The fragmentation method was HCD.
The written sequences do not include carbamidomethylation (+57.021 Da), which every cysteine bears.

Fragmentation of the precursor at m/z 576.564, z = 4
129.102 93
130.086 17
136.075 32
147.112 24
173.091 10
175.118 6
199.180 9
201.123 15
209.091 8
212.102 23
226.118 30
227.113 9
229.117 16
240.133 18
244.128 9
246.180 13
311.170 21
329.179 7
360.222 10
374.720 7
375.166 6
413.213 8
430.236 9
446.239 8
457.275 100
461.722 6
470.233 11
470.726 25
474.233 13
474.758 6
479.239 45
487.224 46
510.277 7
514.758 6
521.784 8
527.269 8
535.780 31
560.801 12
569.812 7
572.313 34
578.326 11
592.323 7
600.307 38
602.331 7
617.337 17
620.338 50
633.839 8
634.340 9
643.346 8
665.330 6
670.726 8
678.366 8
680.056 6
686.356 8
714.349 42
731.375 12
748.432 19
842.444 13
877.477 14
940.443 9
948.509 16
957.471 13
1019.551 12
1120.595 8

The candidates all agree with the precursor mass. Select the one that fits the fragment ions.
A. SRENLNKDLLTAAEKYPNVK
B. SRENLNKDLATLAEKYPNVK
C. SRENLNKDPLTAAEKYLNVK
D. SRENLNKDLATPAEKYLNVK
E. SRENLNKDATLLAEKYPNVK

SRENLNKDLLTAAEKYPNVK, option A.

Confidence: 99%
Annotated peaks: y1-H2O at 129.102, y1-NH3 at 130.086, immonium Y at 136.075, y1 at 147.112, TA internal at 173.091, DL-CO internal at 201.123, PN internal at 212.102, b2-NH3 at 227.113, DL internal at 229.117, KD internal at 244.128, y2 at 246.180, PNV internal at 311.170, AEK internal at 329.179, y3 at 360.222, y6++ at 374.720, YPN internal at 375.166, b7-NH3++ at 413.213, y7-H2O++ at 430.236, y4 at 457.275, b8-H2O++ at 470.233, b8-NH3++ at 470.726, YPNV internal at 474.233, y8++ at 474.758, b8++ at 479.239, b4 at 487.224, y9++ at 510.277, b9-NH3++ at 527.269, b9++ at 535.780, y10++ at 560.801, a5 at 572.313, b10++ at 592.323, b5 at 600.307, y11++ at 617.337, y5 at 620.338, b11-H2O++ at 633.839, b11-H2O++ 13C at 634.340, b12++ at 678.366, a6 at 686.356, b6 at 714.349, y6 at 748.432, b7 at 842.444, y7 at 877.477, b8-NH3 at 940.443, y8 at 948.509, b8 at 957.471, y9 at 1019.551, y10 at 1120.595